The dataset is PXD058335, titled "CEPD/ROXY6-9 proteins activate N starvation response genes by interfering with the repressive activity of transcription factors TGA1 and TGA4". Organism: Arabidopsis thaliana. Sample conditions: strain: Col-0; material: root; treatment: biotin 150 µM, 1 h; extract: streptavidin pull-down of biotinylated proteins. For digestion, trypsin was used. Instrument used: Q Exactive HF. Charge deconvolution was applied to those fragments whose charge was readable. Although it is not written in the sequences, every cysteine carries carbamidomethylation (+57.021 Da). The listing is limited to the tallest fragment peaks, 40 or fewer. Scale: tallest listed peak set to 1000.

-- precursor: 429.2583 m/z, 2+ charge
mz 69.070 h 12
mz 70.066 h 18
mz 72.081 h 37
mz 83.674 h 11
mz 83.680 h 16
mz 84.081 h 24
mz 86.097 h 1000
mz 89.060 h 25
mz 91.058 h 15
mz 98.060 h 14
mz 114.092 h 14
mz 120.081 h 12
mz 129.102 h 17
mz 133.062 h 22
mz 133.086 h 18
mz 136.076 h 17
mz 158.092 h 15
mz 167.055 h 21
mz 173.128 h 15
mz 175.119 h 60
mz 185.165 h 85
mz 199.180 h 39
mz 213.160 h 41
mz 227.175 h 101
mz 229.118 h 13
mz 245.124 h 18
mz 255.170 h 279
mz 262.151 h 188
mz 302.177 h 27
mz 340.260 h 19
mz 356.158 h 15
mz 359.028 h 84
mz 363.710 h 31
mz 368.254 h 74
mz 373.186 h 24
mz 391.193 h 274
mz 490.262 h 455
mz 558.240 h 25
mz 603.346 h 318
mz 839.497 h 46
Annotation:
| m/z | ion |
|---|---|
| 175.119 | y1 |
| 262.151 | y2 |
| 391.193 | y3 |
| 490.262 | y4 |
| 603.346 | y5 |
| 302.177 | y5²⁺ |
| 255.170 | b2 |
| 368.254 | b3 |
| 158.092 | y1-NH3 |
| 245.124 | y2-NH3 |
| 373.186 | y3-H2O |
| 114.092 | a1 |
| 227.175 | a2 |
| 340.260 | a3 |
| 185.165 | LV-CO internal |
| 213.160 | LV internal |
| 229.118 | VE internal |
| 72.081 | imm(V) |
| 86.097 | imm(L/I) |
Likeliest peptide: [Formyl]-LILVESR
Confidence: fairly high
Modifications: formylation on the N-terminus
Elemental formula: C38H68N10O12
Monoisotopic mass: 856.5018 Da
Share of listed intensity explained: 86%
Backbone bonds with an ion: 5 of 6
Residues the ladder does not order: L1-I2